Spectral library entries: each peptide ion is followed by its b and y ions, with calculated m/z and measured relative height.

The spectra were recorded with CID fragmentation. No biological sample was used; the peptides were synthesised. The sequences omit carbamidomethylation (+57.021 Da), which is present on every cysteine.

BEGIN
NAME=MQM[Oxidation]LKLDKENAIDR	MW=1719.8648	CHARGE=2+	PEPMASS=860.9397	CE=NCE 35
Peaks
[260.106, 5] b2+
[290.146, 3] y2+
[403.230, 3] y3+
[407.142, 2] b3+
[423.227, 3] y7++
[438.720, 9] b7++
[474.267, 11] y4+
[480.741, 3] y8++
[520.226, 4] b4+
[537.283, 2] y9++
[567.288, 7] b9++
[588.310, 5] y5+
[601.330, 12] y10++
[624.310, 4] b10++
[648.321, 100] b5+
[657.872, 11] y11++
[659.828, 5] b11++
[716.370, 10] b12++
[717.353, 11] y6+
[731.390, 10] y12++
[761.405, 89] b6+
[773.884, 12] b13++
[795.419, 10] y13++
[845.448, 8] y7+
[876.432, 5] b7+
[960.474, 27] y8+
[1004.527, 20] b8+
[1073.559, 27] y9+
[1133.569, 22] b9+
[1201.654, 4] y10+
[1247.612, 70] b10+
[1314.738, 3] y11+
[1318.649, 1] b11+
[1461.773, 7] y12+
[1546.760, 3] b13+
END

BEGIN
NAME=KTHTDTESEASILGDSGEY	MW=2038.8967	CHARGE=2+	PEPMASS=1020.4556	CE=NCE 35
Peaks
[367.209, 1] b3+
[368.145, 1] y3+
[455.177, 6] y4+
[468.257, 2] b4+
[570.204, 2] y5+
[583.283, 7] b5+
[627.226, 16] y6+
[650.804, 2] b12++
[684.331, 2] b6+
[707.346, 5] b13++
[735.857, 5] b14++
[740.310, 37] y7+
[793.371, 14] b15++
[813.374, 12] b7+
[853.394, 11] y8+
[865.397, 9] b17++
[900.406, 5] b8+
[905.884, 1] y17++
[929.919, 100] b18++
[940.426, 13] y9+
[956.408, 15] y18++
[1011.463, 25] y10+
[1029.448, 6] b9+
[1100.485, 24] b10+
[1140.505, 3] y11+
[1187.517, 15] b11+
[1227.538, 7] y12+
[1300.602, 49] b12+
[1356.580, 2] y13+
[1413.686, 62] b13+
[1457.628, 3] y14+
[1470.707, 6] b14+
[1585.734, 12] b15+
[1673.702, 1] y16+
[1729.787, 1] b17+
[1810.761, 3] y17+
[1911.809, 1] y18+
END

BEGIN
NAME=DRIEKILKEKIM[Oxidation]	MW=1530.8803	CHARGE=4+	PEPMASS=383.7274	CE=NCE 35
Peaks
[166.053, 17] y1+
[214.790, 8] b5+++
[259.823, 58] y6+++
[272.135, 46] b2+
[279.137, 17] y2+
[297.517, 12] y7+++
[321.682, 4] b5++
[332.689, 29] y5++
[340.216, 25] y8+++
[375.892, 25] b9+++
[378.224, 29] b6++
[389.231, 21] y6++
[407.232, 38] y3+
[418.591, 17] b10+++
[420.925, 92] y10+++
[434.766, 38] b7++
[445.773, 71] y7++
[456.285, 50] b11+++
[472.958, 8] y11+++
[498.814, 67] b8++
[509.820, 54] y8++
[514.262, 50] b4+
[536.275, 100] y4+
[574.341, 12] y9++
[627.382, 8] b10++
[642.357, 25] b5+
[664.370, 12] y5+
[755.441, 8] b6+
[868.525, 8] b7+
END

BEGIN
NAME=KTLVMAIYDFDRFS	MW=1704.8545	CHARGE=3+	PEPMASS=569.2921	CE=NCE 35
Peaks
[253.118, 6] y2+
[322.694, 2] b6++
[336.161, 7] y5++
[379.236, 8] b7++
[393.674, 8] y6++
[409.219, 5] y3+
[442.302, 6] b4+
[460.767, 8] b8++
[475.206, 22] y7++
[518.281, 19] b9++
[524.246, 20] y4+
[531.748, 5] y8++
[573.343, 3] b5+
[591.815, 11] b10++
[632.787, 2] y10++
[644.380, 18] b6+
[649.328, 6] b11++
[671.315, 22] y5+
[727.379, 67] b12++
[757.464, 38] b7+
[786.342, 26] y6+
[789.387, 2] y13++
[800.913, 100] b13++
[920.527, 5] b8+
[949.405, 13] y7+
[1035.554, 4] b9+
END

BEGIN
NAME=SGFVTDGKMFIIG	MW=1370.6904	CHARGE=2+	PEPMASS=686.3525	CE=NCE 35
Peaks
[292.129, 6] b3+
[302.207, 2] y3+
[391.198, 9] b4+
[492.245, 5] b5+
[535.752, 5] b10++
[580.316, 2] y5+
[592.294, 72] b11++
[607.272, 6] b6+
[614.326, 2] y11++
[642.836, 1] y12++
[648.836, 100] b12++
[664.294, 2] b7+
[708.411, 1] y6+
[765.433, 6] y7+
[792.389, 6] b8+
[880.460, 7] y8+
[923.429, 4] b9+
[981.507, 15] y9+
[1070.498, 15] b10+
[1080.576, 3] y10+
[1183.582, 78] b11+
END